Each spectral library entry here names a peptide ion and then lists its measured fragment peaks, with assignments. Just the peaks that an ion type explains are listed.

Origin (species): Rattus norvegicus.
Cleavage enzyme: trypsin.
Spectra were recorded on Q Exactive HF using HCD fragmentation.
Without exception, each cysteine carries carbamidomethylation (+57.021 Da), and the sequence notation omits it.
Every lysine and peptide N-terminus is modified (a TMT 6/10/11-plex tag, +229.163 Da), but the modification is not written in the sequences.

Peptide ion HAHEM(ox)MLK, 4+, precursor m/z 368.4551
1. 376.28	100 (y1)
2. 110.07	52 (imm H)
3. 426.21	51 (b5++)
4. 230.17	46 (cleaved tag)
5. 352.69	42 (b4++)
6. 102.06	15 (imm E)
7. 489.36	14 (y2)
8. 104.05	13 (imm M)
9. 284.47	9 (b5+++)
10. 288.17	8 (b3++)
11. 438.27	5 (b2)
Conf.: strong, 95%
Could also be: HAHEMM(ox)LK (very weak, 5%)

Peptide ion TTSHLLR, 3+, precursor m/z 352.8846
1. 175.12	100 (y1)
2. 110.07	55 (imm H)
3. 158.09	33 (y1-NH3)
4. 230.17	21 (cleaved tag)
5. 401.29	16 (y3)
6. 112.09	16 (imm R-NH3)
7. 519.30	11 (b3)
8. 288.20	9 (y2)
9. 331.22	5 (b1)
10. 269.68	4 (y4++)
11. 538.35	3 (y4)
12. 491.30	3 (a3)
13. 157.11	3 (y1-H2O)
14. 501.29	3 (b3-H2O)
Conf.: very strong, 99%